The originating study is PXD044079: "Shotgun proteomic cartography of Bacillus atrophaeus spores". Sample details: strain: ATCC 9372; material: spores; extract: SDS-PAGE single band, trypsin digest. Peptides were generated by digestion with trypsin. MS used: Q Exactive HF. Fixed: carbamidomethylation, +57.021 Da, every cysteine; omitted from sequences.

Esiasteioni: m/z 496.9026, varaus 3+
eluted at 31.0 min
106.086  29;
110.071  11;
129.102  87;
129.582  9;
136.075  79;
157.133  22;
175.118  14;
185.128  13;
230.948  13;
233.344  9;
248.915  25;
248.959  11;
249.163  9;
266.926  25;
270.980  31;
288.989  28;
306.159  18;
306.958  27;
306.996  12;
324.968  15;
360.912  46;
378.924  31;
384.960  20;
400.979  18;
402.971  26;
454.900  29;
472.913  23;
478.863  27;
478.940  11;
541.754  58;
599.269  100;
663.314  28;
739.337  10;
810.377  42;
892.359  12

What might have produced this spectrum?
YKDSREQFEMR (almost certain)

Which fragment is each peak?
immonium Y 136.075
y1 175.118
y2 306.159
y8++ 541.754
y9++ 599.269
y10++ 663.314